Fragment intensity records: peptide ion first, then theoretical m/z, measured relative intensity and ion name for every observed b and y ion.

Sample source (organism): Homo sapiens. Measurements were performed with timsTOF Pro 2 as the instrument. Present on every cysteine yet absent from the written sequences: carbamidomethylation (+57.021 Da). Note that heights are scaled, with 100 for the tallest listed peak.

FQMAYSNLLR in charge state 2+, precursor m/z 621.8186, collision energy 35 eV
765.43;100 y6+, 836.46;90 y7+, 967.50;84 y8+, 602.36;57 y5+, 276.13;43 b2+, 478.21;26 b4+, 515.33;25 y4+, 407.17;21 b3+, 1095.56;21 y9+, 401.29;19 y3+

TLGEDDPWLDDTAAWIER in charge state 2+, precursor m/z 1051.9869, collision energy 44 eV
304.16;100 y2+, 961.47;97 y8+, 1027.47;93 b9+, 674.36;91 y5+, 516.23;90 b5+, 272.16;80 b3+, 417.25;79 y3+, 914.39;75 b8+, 631.26;75 b6+, 603.32;73 y4+
1076.50;71 y9+, 1142.50;71 b10+, 728.31;61 b7+, 1472.72;54 y12+, 745.40;51 y6+, 1375.66;8 y11+

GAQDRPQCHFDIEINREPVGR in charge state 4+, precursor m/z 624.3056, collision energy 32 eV
457.20;100 b8++, 649.35;100 y11++, 625.31;96 b6+, 525.73;85 b9++, 313.16;78 b6++, 428.26;58 y4+, 722.88;56 y12++, 827.45;54 y7+, 377.19;48 b7++, 913.39;47 b8+
1050.45;45 b9+, 753.36;43 b7+, 528.25;36 b5+, 591.83;35 y10++, 791.41;21 y13++, 713.41;17 y6+

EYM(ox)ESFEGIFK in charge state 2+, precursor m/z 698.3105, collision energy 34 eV
593.33;100 y5+, 740.40;88 y6+, 464.29;84 y4+, 440.15;83 b3+, 1102.44;73 b9+, 956.47;58 y8+, 1103.51;44 y9+